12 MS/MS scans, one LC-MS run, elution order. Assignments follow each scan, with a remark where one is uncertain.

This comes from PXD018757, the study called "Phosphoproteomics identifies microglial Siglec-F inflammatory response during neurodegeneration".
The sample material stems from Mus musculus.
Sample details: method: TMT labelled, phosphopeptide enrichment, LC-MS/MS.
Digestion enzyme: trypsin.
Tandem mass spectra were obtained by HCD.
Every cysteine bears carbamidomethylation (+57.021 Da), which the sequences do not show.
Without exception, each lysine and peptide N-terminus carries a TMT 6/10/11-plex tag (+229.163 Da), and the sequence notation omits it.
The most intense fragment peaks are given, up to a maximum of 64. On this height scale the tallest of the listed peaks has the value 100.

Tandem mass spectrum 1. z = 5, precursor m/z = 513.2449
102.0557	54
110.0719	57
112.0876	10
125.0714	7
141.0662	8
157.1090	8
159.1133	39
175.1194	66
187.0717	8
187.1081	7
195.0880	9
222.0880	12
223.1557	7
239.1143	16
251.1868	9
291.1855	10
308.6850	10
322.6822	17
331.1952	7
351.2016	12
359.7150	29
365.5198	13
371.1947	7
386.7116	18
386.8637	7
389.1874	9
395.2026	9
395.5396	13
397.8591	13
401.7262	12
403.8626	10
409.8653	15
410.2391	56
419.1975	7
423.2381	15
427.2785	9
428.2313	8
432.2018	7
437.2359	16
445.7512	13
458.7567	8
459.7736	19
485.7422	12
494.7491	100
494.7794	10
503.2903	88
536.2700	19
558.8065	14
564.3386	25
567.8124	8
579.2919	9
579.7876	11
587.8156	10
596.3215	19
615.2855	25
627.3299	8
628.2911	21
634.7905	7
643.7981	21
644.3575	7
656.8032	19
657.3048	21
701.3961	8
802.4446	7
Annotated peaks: {"immonium E": 102.0557, "immonium H": 110.0719, "immonium R-NH3": 112.0876, "y1-H2O": 157.1090, "internal SV-CO": 159.1133, "y1": 175.1194, "internal GE": 187.0717, "internal SV": 187.1081, "internal TH": 239.1143, "y4²⁺": 291.1855, "b3²⁺": 322.6822, "y5-NH3²⁺": 351.2016, "y5²⁺": 359.7150, "b4²⁺": 386.7116, "y6-NH3²⁺": 401.7262, "y6²⁺": 410.2391, "y3-NH3": 427.2785, "b5-H2O²⁺": 428.2313, "b5²⁺": 437.2359, "y7²⁺": 459.7736, "b6-H2O²⁺": 485.7422, "b6²⁺": 494.7491, "y8-NH3²⁺": 494.7794, "y8²⁺": 503.2903, "b7-H3PO4²⁺": 536.2700, "y9-H2O²⁺": 558.8065, "y4-NH3": 564.3386, "y9²⁺": 567.8124, "b8-H3PO4²⁺": 579.7876, "y10²⁺": 596.3215, "b3-NH3": 627.3299, "b3": 644.3575, "y5-NH3": 701.3961, "y6-NH3": 802.4446}
First choice: REEQTDT[Phospho]SDGESVTHHIRR
Confidence in the match: fair, 65%
Other candidates: REEQTDTS[Phospho]DGESVTHHIRR (speculative, 20%); REEQT[Phospho]DTSDGESVTHHIRR (speculative, 10%)
From protein: Guanine nucleotide-binding protein-like 1 (Gnl1, P36916)

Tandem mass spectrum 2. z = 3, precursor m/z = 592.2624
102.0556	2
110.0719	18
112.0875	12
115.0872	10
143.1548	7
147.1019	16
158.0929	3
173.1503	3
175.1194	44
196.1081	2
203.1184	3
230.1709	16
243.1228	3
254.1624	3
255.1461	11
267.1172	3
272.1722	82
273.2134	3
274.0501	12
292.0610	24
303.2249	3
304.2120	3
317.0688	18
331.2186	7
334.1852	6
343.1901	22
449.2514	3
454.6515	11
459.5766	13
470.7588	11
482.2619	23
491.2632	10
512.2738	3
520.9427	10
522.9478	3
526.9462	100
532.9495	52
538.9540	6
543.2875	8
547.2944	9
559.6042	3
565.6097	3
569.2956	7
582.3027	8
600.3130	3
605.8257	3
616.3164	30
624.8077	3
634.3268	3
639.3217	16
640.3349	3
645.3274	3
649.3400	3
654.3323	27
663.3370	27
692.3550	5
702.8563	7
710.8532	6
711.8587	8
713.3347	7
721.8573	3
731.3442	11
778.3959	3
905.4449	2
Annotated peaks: {"immonium E": 102.0556, "immonium R-NH3": 112.0875, "y1-NH3": 158.0929, "y1": 175.1194, "intact tag": 230.1709, "y5-H3PO4²⁺": 243.1228, "y2-H2O": 254.1624, "y2-NH3": 255.1461, "y2": 272.1722, "a1": 303.2249, "b1": 331.2186, "b7-H3PO4²⁺": 470.7588, "y10-H3PO4²⁺": 482.2619, "b3": 547.2944, "parent-H3PO4³⁺": 559.6042, "y6-H3PO4": 582.3027, "b4-H3PO4": 616.3164, "y7-H3PO4": 639.3217}
First choice: TSES[Phospho]PARGPSGS[Phospho]PR
Confidence in the match: good, 85%
Other candidates: TSES[Phospho]PARGPS[Phospho]GSPR (speculative, 10%)
Molecular formula: C63[13C]4H114N21[15N]O30P2
From protein: Cytoplasmic dynein 1 light intermediate chain 2 (Dync1li2, Q6PDL0)

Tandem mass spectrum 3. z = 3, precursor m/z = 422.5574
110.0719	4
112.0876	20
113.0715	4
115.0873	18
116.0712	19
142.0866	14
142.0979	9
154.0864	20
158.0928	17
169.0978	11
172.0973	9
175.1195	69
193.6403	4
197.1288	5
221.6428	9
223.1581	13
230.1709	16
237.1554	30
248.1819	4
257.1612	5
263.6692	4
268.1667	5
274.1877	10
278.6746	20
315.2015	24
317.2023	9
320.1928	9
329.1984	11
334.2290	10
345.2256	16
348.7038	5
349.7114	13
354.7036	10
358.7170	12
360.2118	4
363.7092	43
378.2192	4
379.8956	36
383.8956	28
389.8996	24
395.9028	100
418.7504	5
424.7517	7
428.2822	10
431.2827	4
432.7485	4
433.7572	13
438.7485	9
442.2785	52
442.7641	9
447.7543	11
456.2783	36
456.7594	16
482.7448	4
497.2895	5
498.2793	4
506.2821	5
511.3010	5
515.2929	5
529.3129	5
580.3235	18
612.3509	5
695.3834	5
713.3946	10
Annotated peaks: {"immonium R-NH3": 112.0876, "y1-NH3": 158.0928, "y1": 175.1195, "y4²⁺": 221.6428, "intact tag": 230.1709, "b2²⁺": 237.1554, "y2-NH3": 257.1612, "internal PAV": 268.1667, "y2": 274.1877, "b1": 317.2023, "b4-H2O²⁺": 320.1928, "b4²⁺": 329.1984, "y3": 345.2256, "b5-H3PO4²⁺": 363.7092, "parent-H3PO4³⁺": 389.8996, "y4": 442.2785, "b7-H3PO4²⁺": 447.7543, "b2-NH3": 456.2783, "b8-H3PO4²⁺": 497.2895, "y5-H3PO4": 511.3010, "y7-H3PO4": 695.3834}
First choice: SRPSS[Phospho]PAVR
Confidence in the match: tentative, 60%
Other candidates: SRPS[Phospho]SPAVR (speculative, 35%)
From protein: Zinc finger Ran-binding domain-containing protein 2 (Zranb2, Q9R020)

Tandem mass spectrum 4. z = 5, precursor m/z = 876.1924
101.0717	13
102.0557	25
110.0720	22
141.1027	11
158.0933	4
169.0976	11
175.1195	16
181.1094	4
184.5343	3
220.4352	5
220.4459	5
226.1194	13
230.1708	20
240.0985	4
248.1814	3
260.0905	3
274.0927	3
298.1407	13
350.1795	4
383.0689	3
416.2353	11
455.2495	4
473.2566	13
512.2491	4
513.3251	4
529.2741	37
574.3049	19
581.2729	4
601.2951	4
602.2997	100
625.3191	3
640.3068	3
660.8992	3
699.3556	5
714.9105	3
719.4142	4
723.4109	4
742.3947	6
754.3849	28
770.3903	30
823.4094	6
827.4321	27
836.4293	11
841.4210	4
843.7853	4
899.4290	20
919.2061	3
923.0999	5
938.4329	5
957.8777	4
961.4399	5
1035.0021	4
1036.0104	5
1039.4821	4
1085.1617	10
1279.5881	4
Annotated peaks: {"immonium Q": 101.0717, "immonium E": 102.0557, "immonium H": 110.0720, "internal PA-CO": 141.1027, "y1-NH3": 158.0933, "internal PA": 169.0976, "y1": 175.1195, "internal PQ": 226.1194, "intact tag": 230.1708, "internal SGD": 260.0905, "internal EPA": 298.1407, "b2": 416.2353, "b3-H2O": 455.2495, "b3": 473.2566, "y4-NH3": 512.2491, "y4": 529.2741, "a4": 574.3049, "b4": 602.2997, "y5-NH3": 640.3068, "b5": 699.3556, "a6": 742.3947, "y6": 754.3849, "b6": 770.3903, "y7-H3PO4": 823.4094, "b7": 899.4290, "y8-H3PO4": 938.4329, "y17-H3PO4²⁺": 1035.0021, "y9-H3PO4": 1039.4821}
First choice: GEGEPAEQSGDLDAHCGGVDGEGKETAQTDS[Phospho]PQPQER
Confidence in the match: fair, 80%
Other candidates: GEGEPAEQSGDLDAHCGGVDGEGKETAQT[Phospho]DSPQPQER (speculative, 5%)
From protein: Capping protein-inhibiting regulator of actin dynamics (Cracd, Q5PR69)

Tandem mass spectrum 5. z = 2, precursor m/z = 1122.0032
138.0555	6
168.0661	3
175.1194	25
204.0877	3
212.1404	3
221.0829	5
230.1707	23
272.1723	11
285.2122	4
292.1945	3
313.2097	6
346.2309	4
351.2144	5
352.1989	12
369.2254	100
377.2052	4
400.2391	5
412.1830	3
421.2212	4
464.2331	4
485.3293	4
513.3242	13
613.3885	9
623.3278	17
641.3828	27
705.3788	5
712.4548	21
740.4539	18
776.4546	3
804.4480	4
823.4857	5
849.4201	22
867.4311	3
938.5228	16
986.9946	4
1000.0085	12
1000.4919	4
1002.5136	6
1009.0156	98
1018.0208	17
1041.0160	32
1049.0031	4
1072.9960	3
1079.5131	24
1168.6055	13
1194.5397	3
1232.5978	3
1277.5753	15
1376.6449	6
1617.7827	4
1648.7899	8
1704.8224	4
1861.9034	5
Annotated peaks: {"y1": 175.1194, "intact tag": 230.1707, "y2": 272.1723, "y3-H2O": 351.2144, "y3-NH3": 352.1989, "y3": 369.2254, "b1": 377.2052, "b2-CH4SO": 400.2391, "internal PEGQ": 412.1830, "b2": 464.2331, "b3-CH4SO": 513.3242, "y6-H3PO4": 623.3278, "b4-CH4SO": 641.3828, "b4": 705.3788, "b5-CH4SO": 740.4539, "a5": 776.4546, "b5": 804.4480, "y8-H3PO4": 849.4201, "b7-CH4SO": 1002.5136, "parent-H3PO4²⁺": 1072.9960, "y10-H3PO4": 1079.5131, "y11-H3PO4": 1194.5397, "b9-CH4SO": 1232.5978, "b10-NH3": 1376.6449}
First choice: M[Oxidation]SLQVM[Oxidation]DTEPEGQS[Phospho]PPR
Confidence in the match: firm, 98%
Molecular formula: C86[13C]4H149N23[15N]O36PS2
From protein: Phospholipid phosphatase-related protein type 4 (Plppr4, Q7TME0)

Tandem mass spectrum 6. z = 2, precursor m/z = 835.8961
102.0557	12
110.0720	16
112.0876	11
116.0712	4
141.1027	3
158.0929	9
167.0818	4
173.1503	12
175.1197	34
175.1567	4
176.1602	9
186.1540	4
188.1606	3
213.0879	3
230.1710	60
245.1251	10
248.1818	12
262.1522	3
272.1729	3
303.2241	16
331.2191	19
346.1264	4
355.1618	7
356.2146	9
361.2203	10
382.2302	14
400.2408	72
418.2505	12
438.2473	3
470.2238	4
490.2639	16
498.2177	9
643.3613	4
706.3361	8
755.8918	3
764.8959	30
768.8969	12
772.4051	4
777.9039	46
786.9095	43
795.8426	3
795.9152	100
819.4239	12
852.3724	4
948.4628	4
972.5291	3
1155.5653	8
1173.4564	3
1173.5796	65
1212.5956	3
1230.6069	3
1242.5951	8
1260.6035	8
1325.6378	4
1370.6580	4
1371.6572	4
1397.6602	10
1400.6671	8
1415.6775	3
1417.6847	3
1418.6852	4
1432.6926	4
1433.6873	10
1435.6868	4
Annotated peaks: {"immonium E": 102.0557, "immonium R-NH3": 112.0876, "y1-NH3": 158.0929, "y1": 175.1197, "intact tag": 230.1710, "y2-NH3": 245.1251, "y2": 262.1522, "a1": 303.2241, "b1": 331.2191, "internal SEE": 346.1264, "internal PQE": 355.1618, "y3": 361.2203, "b2-H3PO4": 400.2408, "a2": 470.2238, "y4": 490.2639, "b2": 498.2177, "y6": 706.3361, "parent-H3PO4²⁺": 786.9095, "y7": 819.4239, "b5": 852.3724, "y8": 948.4628, "y10-H2O": 1155.5653, "y10": 1173.5796, "b9-H3PO4": 1212.5956, "y11-H3PO4": 1242.5951}
First choice: TS[Phospho]PQELSEEVSR
Confidence in the match: firm, 99%
Molecular formula: C63[13C]4H113N17[15N]O29P
From protein: E3 ubiquitin-protein ligase NEDD4-like (Nedd4l, Q8CFI0)

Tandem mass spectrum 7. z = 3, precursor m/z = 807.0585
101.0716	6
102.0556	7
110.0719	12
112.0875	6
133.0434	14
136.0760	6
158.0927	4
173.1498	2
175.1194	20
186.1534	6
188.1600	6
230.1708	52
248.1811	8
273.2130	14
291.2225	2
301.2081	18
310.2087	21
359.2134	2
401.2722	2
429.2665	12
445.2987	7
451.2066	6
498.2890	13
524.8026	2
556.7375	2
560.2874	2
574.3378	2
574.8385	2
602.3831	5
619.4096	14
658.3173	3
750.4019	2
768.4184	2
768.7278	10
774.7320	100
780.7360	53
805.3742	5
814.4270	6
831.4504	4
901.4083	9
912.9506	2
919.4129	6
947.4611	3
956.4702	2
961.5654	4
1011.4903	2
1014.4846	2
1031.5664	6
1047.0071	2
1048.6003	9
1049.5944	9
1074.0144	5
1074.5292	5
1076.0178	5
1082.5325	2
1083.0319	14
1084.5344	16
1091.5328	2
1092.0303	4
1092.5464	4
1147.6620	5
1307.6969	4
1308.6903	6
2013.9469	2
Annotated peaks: {"immonium Q": 101.0716, "immonium E": 102.0556, "immonium R-NH3": 112.0875, "immonium C(cam)": 133.0434, "y1-NH3": 158.0927, "y1": 175.1194, "intact tag": 230.1708, "a1": 273.2130, "b1": 301.2081, "y3²⁺": 310.2087, "y4-NH3²⁺": 359.2134, "a2": 401.2722, "b2": 429.2665, "b3-H3PO4": 498.2890, "y7²⁺": 524.8026, "y8²⁺": 574.3378, "y8²⁺ 13C": 574.8385, "y3-NH3": 602.3831, "y3": 619.4096, "b4-H3PO4": 658.3173, "y5-NH3": 831.4504, "b6-H3PO4": 901.4083, "y6": 961.5654, "b7-H3PO4": 1014.4846, "y7-NH3": 1031.5664, "y7": 1048.6003, "y7 13C": 1049.5944, "y8": 1147.6620, "y9": 1307.6969, "y9 13C": 1308.6903}
First choice: AQS[Phospho]CENLCVSLNDSKR
Confidence in the match: firm, 99%
Molecular formula: C89[13C]8H166N27[15N]2O36PS2
From protein: Sorbin and SH3 domain-containing protein 1 (Sorbs1, Q62417)

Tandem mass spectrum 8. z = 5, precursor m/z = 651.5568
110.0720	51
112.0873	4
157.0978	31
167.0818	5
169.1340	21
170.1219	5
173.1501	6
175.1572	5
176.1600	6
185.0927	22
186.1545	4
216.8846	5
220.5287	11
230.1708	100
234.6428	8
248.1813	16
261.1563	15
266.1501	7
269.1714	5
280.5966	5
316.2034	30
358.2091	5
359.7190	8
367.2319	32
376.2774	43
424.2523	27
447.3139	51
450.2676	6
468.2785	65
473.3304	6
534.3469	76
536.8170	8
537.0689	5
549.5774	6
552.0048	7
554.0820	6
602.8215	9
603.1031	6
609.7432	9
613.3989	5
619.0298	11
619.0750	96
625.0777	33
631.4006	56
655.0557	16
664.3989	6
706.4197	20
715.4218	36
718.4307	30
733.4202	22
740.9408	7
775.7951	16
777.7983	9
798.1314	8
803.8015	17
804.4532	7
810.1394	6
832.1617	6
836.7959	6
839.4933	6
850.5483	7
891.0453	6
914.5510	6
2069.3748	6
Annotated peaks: {"immonium H": 110.0720, "internal PS-CO": 157.0978, "internal PS-H2O": 167.0818, "internal PS": 185.0927, "intact tag": 230.1708, "b2²⁺": 234.6428, "y4²⁺": 316.2034, "y5²⁺": 359.7190, "b1": 367.2319, "y1": 376.2774, "y2": 447.3139, "b2-H2O": 450.2676, "b2": 468.2785, "y3": 534.3469, "y4": 631.4006, "b4": 664.3989, "y5": 718.4307, "b5-H3PO4": 733.4202, "y7": 914.5510}
First choice: HTPVS[Phospho]PSSKNEKLS[Phospho]PVSPSAK
Confidence in the match: fair, 65%
Other candidates: HTPVS[Phospho]PS[Phospho]SKNEKLSPVSPSAK (speculative, 10%); HTPVS[Phospho]PSS[Phospho]KNEKLSPVSPSAK (speculative, 10%); HTPVSPS[Phospho]SKNEKLS[Phospho]PVSPSAK (speculative, 5%)
From protein: Ankyrin-2 (Ank2, Q8C8R3)

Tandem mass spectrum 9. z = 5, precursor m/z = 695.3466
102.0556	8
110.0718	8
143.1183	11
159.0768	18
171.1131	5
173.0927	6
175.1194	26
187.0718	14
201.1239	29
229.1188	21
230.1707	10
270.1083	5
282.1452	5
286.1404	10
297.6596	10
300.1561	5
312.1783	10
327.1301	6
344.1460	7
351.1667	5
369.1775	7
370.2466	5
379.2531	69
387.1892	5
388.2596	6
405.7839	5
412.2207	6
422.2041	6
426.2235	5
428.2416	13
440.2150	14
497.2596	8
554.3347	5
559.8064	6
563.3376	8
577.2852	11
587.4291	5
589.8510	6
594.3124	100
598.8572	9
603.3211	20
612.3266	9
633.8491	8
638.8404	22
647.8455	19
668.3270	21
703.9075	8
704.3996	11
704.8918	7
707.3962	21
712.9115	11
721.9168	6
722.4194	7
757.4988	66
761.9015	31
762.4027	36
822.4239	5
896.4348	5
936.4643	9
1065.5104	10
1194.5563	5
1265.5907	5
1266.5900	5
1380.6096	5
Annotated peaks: {"immonium E": 102.0556, "immonium H": 110.0718, "internal GL-CO": 143.1183, "internal SA": 159.0768, "internal GL": 171.1131, "internal AT": 173.0927, "y1": 175.1194, "internal DA": 187.0718, "internal ID-CO": 201.1239, "internal ID": 229.1188, "intact tag": 230.1707, "internal PPS": 282.1452, "internal GLD": 286.1404, "y5²⁺": 297.6596, "internal AID": 300.1561, "y2": 312.1783, "internal DID": 344.1460, "internal PPSS": 369.1775, "b3-H3PO4²⁺": 379.2531, "internal SAID": 387.1892, "y3": 426.2235, "b3²⁺": 428.2416, "internal NDIP": 440.2150, "y4": 497.2596, "b6-H2O²⁺": 559.8064, "b7-H3PO4²⁺": 563.3376, "y5-NH3": 577.2852, "b1": 587.4291, "y5": 594.3124, "b8-H3PO4²⁺": 598.8572, "b7-H2O²⁺": 603.3211, "b7²⁺": 612.3266, "b8-H2O²⁺": 638.8404, "b8²⁺": 647.8455, "y6": 707.3962, "b10-H3PO4²⁺": 712.9115, "b3-H3PO4": 757.4988, "b10²⁺": 761.9015, "b10²⁺ 13C": 762.4027, "y7": 822.4239, "y8": 936.4643, "y9": 1065.5104, "y10": 1194.5563, "y11": 1265.5907, "y11 13C": 1266.5900, "y12": 1380.6096}
First choice: KST[Phospho]PPSSAIDIDATGLDAEENDIPANHR
Confidence in the match: fair, 80%
Other candidates: KS[Phospho]TPPSSAIDIDATGLDAEENDIPANHR (speculative, 20%)
From protein: Voltage-dependent L-type calcium channel subunit beta-2 (Cacnb2, Q8CC27)

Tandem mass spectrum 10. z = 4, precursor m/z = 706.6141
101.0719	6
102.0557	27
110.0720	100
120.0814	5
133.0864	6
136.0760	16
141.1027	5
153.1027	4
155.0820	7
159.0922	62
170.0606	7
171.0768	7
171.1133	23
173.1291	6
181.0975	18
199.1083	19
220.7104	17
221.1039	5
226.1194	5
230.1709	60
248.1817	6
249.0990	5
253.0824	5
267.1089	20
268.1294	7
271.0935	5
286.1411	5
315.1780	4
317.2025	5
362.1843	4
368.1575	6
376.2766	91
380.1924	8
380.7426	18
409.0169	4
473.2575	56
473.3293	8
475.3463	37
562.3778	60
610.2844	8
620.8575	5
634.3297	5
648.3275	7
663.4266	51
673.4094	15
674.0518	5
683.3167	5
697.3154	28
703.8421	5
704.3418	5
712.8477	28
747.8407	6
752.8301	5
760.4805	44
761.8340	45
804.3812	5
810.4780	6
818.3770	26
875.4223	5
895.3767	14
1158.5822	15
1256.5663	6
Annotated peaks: {"immonium E": 102.0557, "immonium H": 110.0720, "immonium W": 159.0922, "internal PT-CO": 171.1133, "internal PT-H2O": 181.0975, "internal PT": 199.1083, "intact tag": 230.1709, "internal EH-H2O": 249.0990, "internal EH": 267.1089, "internal PTS-H2O": 268.1294, "internal PTS": 286.1411, "b1": 317.2025, "internal HEL-H2O": 362.1843, "internal TEH": 368.1575, "y1": 376.2766, "internal HEL": 380.1924, "y5²⁺": 380.7426, "b3-H3PO4": 473.2575, "y2": 475.3463, "y3": 562.3778, "b11-H3PO4²⁺": 648.3275, "y4": 663.4266, "b11²⁺": 697.3154, "b12-H3PO4²⁺": 712.8477, "b12-H2O²⁺": 752.8301, "y5": 760.4805, "b12²⁺": 761.8340, "b13²⁺": 818.3770, "b7-H2O": 895.3767, "b10-H3PO4": 1158.5822, "b10": 1256.5663}
First choice: SSS[Phospho]PSASLTEHELLWEPTSVK
Confidence in the match: fair, 75%
Other candidates: SS[Phospho]SPSASLTEHELLWEPTSVK (speculative, 20%)
From protein: Nuclear receptor binding SET domain protein 2 (Nsd2, D3Z3E0)

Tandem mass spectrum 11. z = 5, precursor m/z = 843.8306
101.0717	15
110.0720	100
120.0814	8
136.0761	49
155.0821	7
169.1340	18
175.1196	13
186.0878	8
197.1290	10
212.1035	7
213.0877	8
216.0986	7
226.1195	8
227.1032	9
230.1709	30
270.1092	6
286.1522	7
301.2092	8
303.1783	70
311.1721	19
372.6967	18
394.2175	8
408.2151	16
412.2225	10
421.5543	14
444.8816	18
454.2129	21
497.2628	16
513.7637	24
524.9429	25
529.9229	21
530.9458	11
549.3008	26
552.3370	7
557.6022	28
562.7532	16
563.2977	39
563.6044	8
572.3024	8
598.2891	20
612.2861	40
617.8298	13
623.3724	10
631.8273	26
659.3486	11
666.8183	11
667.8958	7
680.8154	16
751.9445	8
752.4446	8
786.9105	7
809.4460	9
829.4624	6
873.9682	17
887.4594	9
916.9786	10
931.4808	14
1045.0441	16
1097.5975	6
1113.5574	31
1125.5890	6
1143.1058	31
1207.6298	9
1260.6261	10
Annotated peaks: {"immonium Q": 101.0717, "immonium H": 110.0720, "immonium F": 120.0814, "internal PV-CO": 169.1340, "y1": 175.1196, "internal PV": 197.1290, "internal PN": 212.1035, "internal NT": 216.0986, "internal EP": 227.1032, "intact tag": 230.1709, "y2-NH3": 286.1522, "y2": 303.1783, "internal PNV": 311.1721, "b5-H3PO4²⁺": 372.6967, "b6-H3PO4²⁺": 408.2151, "b10³⁺": 454.2129, "b8-H3PO4²⁺": 513.7637, "b12³⁺": 529.9229, "b8²⁺": 562.7532, "b9-H3PO4²⁺": 563.2977, "b13³⁺": 563.6044, "b9²⁺": 612.2861, "b10-H3PO4²⁺": 631.8273, "y5": 659.3486, "b10²⁺": 680.8154, "y11²⁺": 809.4460, "y12²⁺": 873.9682, "y7": 887.4594, "b15-H3PO4²⁺": 916.9786, "y13²⁺": 931.4808, "y15²⁺": 1045.0441, "y9": 1113.5574, "b9-H3PO4": 1125.5890, "y17²⁺": 1143.1058, "y18²⁺": 1207.6298, "y10": 1260.6261}
First choice: DRSSS[Phospho]APNVHINTIEPVNIDEKFPEVELQDQR
Confidence in the match: tentative, 50%
Other candidates: DRSS[Phospho]SAPNVHINTIEPVNIDEKFPEVELQDQR (speculative, 25%); DRS[Phospho]SSAPNVHINTIEPVNIDEKFPEVELQDQR (speculative, 20%)
From protein: Isoform 1 of Serine/threonine-protein kinase B-raf (Braf, P28028-1)

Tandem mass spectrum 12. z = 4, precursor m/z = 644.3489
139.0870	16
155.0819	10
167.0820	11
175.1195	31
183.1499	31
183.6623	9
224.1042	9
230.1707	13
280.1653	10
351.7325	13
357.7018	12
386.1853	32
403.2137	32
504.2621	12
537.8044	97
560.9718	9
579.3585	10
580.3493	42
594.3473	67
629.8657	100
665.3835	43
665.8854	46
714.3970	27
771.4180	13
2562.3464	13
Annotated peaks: {"internal PG": 155.0819, "y1": 175.1195, "intact tag": 230.1707, "b2²⁺": 351.7325, "y6²⁺": 357.7018, "y3-NH3": 386.1853, "y3": 403.2137, "y4": 504.2621, "b5²⁺": 537.8044, "b6²⁺": 594.3473, "b7²⁺": 629.8657, "b8²⁺": 665.3835, "b8²⁺ 13C": 665.8854, "y6": 714.3970, "y7": 771.4180}
First choice: KDEWGLAAPIS[Phospho]PGPLTPMR
Confidence in the match: firm, 99%
Molecular formula: C108[13C]8H187N26[15N]2O33PS
From protein: Microtubule-associated protein 2 (Map2, P20357)